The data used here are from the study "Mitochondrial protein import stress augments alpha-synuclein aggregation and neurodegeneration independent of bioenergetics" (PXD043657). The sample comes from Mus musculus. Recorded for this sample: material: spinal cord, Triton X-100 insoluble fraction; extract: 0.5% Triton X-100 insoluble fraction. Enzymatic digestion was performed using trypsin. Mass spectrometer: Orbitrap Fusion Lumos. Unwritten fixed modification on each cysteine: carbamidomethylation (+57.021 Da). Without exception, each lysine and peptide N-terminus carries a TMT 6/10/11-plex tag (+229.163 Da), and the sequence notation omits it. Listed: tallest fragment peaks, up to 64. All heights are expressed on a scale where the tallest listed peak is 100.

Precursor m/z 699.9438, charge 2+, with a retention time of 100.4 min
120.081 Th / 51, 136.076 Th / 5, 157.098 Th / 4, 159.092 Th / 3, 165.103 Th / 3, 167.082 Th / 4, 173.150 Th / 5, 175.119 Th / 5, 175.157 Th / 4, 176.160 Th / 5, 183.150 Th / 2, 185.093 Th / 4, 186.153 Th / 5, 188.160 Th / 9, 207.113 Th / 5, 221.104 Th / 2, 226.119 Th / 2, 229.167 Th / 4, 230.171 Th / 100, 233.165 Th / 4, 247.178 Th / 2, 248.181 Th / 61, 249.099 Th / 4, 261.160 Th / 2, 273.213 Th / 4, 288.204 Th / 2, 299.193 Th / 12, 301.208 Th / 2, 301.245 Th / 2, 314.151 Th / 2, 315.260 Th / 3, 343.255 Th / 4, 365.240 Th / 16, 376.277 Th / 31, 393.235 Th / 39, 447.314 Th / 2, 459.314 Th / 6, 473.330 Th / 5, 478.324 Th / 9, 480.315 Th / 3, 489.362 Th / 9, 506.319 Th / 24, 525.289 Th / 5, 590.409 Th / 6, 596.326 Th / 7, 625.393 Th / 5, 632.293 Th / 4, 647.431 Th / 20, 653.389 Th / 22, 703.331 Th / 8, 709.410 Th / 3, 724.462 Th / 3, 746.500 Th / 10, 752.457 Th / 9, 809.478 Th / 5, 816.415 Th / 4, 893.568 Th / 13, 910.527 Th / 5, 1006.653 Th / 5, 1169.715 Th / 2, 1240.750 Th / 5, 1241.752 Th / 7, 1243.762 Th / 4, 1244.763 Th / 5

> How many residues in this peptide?
It contains 8 residues.

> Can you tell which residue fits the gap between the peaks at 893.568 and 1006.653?
The spacing comes out at 113.085. That corresponds to leucine or isoleucine (L/I), residue mass 113.084.

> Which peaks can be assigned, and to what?
376.277 y1 +K, 489.362 y2 +L, 590.409 y3 +T, 647.431 y4 +G, 746.500 y5 +V, 893.568 y6 +F, 1006.653 y7 +I, 393.235 b1 +Y, 506.319 b2 +I, 653.389 b3 +F, 752.457 b4 +V, 809.478 b5 +G, 910.527 b6 +T, 365.240 a1, 478.324 a2, 625.393 a3, 724.462 a4, 157.098 int. VG, 233.165 int. IF-28, 261.160 int. IF, 120.081 Imm-F, 136.076 Imm-Y, 230.171 intact tag

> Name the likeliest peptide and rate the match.
YIFVGTLK, near certain

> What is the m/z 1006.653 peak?
mz=1006.653; ion=y7; description=the last 7 residues (IFVGTLK), charge 1+